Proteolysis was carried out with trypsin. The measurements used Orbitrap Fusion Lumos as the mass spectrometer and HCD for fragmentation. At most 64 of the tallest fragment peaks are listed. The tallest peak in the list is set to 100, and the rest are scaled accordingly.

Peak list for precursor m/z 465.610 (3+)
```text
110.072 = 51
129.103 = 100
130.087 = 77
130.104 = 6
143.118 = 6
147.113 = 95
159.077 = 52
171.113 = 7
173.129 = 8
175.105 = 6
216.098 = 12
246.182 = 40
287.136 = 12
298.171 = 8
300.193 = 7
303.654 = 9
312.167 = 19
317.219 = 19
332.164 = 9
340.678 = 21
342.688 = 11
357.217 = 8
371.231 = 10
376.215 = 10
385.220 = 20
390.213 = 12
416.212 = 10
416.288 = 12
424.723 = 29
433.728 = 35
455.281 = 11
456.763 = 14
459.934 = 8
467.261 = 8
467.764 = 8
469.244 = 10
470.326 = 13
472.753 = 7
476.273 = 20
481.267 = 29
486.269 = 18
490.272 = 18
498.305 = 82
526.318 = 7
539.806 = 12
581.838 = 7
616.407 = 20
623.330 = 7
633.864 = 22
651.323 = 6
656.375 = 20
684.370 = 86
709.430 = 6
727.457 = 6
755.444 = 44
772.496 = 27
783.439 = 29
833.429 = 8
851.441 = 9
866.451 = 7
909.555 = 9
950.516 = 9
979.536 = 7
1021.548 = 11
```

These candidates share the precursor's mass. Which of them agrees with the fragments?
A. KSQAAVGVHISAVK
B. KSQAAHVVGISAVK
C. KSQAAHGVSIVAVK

C - KSQAAHGVSIVAVK. A count of matched b and y ions gives 9 for A, 12 for B and 20 for C.

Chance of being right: 0.99
Peaks accounted for:
| m/z | ion |
|---|---|
| 129.103 | y(1)-18 |
| 147.113 | y(1) |
| 130.087 | y(1)-17 |
| 110.072 | H immonium |
| 246.182 | y(2) |
| 433.728 | b(9)^2 |
| 481.267 | b(10)-18^2 |
| 424.723 | b(9)-18^2 |
| 772.496 | y(8) |
| 633.864 | y(13)^2 |
| 340.678 | b(7)^2 |
| 616.407 | y(6) |
| 312.167 | b(6)^2 |
| 317.219 | y(3) |
| 490.272 | b(10)^2 |
| 486.269 | b(5) |
| 216.098 | internal SQ |
| 416.288 | y(4) |
| 287.136 | internal SQA |
| 390.213 | b(8)^2 |
| 539.806 | b(11)^2 |
| 455.281 | y(9)^2 |
| 469.244 | b(5)-17 |
| 371.231 | internal SIVA |
| 909.555 | y(9) |
| 303.654 | b(6)-17^2 |
| 332.164 | b(7)-17^2 |
| 459.934 | precursor-17^3 |
| 357.217 | internal GVSI |
| 300.193 | y(3)-17 |
| 866.451 | b(9) |
| 171.113 | internal VA |
| 623.330 | b(6) |
| 581.838 | y(12)-17^2 |
| 979.536 | b(10) |
| 526.318 | y(11)^2 |
| 143.118 | internal VA-28 |